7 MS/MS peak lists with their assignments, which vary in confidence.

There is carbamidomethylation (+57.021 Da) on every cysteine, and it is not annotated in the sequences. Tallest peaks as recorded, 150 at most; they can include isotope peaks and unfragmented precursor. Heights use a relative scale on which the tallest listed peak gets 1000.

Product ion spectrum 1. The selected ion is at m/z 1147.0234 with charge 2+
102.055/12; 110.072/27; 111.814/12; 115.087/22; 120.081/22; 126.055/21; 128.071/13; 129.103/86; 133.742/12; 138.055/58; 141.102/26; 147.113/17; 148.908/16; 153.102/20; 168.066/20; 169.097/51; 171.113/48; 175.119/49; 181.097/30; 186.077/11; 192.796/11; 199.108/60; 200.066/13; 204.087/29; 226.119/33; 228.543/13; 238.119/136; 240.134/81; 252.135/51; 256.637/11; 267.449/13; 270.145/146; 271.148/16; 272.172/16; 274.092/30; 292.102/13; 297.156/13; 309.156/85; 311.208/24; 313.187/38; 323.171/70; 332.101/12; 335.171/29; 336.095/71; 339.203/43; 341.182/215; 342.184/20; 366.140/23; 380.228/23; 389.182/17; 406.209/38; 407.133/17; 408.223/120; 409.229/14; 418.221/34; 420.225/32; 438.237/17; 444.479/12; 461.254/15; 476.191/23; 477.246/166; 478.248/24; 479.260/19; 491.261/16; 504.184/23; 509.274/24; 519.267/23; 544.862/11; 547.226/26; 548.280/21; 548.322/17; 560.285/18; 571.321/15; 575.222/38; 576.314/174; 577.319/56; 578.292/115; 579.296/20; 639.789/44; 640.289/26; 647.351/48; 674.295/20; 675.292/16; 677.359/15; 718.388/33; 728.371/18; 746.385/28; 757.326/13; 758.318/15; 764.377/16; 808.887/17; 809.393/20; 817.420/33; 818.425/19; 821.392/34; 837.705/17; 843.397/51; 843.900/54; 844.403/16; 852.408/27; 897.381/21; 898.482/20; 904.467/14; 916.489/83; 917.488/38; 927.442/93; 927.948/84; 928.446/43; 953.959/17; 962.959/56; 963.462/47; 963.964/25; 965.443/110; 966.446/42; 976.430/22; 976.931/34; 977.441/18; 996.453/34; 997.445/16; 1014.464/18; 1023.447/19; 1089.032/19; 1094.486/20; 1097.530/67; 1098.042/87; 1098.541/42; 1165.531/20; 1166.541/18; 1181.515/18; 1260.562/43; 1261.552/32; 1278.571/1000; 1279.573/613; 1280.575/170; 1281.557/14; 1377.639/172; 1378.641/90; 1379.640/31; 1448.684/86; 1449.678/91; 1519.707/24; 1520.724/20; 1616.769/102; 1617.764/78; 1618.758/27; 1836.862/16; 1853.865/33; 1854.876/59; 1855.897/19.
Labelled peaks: none made
Match: unknown

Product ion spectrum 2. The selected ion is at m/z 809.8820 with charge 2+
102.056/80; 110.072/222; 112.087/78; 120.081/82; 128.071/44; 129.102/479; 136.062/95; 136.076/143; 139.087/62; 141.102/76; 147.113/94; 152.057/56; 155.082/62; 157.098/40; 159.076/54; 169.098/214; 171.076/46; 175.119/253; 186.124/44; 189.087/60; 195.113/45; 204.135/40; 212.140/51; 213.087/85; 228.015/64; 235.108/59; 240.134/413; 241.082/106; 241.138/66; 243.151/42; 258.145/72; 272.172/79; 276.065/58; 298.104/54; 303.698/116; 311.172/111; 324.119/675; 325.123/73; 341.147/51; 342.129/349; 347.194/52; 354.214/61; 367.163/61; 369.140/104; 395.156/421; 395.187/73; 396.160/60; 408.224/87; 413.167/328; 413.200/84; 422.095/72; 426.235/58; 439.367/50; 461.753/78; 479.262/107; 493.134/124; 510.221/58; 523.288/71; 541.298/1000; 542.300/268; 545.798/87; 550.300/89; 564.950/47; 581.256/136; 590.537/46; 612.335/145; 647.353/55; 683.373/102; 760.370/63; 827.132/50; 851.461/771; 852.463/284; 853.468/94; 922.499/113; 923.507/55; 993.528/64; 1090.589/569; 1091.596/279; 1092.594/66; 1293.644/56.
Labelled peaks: none made
Match: not identified

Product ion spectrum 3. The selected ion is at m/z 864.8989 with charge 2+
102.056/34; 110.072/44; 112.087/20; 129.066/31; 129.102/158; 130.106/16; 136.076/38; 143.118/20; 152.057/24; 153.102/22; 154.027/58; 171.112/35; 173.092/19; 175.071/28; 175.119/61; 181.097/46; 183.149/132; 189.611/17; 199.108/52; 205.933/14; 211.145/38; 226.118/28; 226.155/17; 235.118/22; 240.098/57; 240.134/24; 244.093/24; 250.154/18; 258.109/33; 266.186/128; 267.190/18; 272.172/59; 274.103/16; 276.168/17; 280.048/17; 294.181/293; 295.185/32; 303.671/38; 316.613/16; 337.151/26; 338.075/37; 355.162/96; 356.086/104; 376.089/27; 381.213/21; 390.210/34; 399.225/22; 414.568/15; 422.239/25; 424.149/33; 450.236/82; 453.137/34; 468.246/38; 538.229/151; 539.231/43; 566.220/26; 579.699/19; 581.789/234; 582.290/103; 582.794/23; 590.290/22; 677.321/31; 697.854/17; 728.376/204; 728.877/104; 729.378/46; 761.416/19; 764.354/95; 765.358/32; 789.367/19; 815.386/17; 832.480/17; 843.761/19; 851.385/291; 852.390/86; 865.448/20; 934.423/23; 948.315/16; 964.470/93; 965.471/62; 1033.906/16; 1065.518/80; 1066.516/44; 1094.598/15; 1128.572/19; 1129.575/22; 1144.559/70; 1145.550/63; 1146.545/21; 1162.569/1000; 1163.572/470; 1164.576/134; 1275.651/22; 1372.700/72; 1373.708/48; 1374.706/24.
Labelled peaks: none made
Match: no reliable match

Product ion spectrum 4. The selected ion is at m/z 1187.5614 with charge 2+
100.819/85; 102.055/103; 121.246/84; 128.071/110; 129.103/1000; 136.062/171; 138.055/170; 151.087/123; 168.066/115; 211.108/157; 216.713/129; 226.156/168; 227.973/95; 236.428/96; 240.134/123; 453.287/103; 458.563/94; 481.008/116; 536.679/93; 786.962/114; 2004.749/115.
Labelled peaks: none made
Match: none found

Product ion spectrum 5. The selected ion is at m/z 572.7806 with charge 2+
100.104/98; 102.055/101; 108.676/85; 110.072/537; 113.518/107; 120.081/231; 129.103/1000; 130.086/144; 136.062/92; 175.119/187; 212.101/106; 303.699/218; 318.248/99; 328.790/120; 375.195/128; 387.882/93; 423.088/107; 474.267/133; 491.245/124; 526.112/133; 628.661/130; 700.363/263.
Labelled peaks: none made
Match: unassigned

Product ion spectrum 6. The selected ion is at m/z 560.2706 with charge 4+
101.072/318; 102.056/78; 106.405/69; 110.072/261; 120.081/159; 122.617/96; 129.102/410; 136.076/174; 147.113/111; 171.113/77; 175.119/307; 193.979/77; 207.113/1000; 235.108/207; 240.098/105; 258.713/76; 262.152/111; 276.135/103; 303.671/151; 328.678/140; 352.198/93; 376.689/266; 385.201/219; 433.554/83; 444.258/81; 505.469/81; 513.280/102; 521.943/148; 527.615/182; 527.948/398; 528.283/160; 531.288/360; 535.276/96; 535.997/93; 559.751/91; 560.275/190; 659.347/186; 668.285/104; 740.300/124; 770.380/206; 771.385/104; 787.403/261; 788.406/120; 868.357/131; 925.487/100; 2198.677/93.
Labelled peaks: none made
Match: no confident match

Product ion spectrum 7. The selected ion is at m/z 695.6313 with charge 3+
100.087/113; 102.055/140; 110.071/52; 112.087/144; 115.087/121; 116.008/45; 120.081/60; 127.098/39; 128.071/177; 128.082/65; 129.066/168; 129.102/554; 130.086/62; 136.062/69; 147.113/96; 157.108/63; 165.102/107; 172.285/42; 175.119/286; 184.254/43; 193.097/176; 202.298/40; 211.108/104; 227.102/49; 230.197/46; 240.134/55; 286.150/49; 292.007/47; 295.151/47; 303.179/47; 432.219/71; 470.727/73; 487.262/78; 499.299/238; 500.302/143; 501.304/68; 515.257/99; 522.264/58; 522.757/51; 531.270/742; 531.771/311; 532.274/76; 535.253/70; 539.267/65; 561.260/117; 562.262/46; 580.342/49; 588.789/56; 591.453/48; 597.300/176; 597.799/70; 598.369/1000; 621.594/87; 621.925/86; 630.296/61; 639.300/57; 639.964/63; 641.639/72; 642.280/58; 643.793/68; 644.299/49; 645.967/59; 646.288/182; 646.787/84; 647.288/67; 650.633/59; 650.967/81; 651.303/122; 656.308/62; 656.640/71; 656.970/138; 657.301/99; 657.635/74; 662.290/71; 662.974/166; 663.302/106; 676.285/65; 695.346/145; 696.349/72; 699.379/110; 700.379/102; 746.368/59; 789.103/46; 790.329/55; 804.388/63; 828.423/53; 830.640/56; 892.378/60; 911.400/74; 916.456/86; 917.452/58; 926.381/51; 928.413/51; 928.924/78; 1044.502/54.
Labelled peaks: none made
Match: unidentified

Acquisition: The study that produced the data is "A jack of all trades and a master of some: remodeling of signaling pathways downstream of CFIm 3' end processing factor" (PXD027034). The material is from Homo sapiens. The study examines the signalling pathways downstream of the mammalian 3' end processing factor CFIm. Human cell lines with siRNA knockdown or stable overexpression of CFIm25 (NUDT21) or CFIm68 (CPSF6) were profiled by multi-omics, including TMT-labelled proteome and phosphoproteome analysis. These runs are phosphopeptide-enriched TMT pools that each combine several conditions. The instrument in this experiment was Q Exactive HF.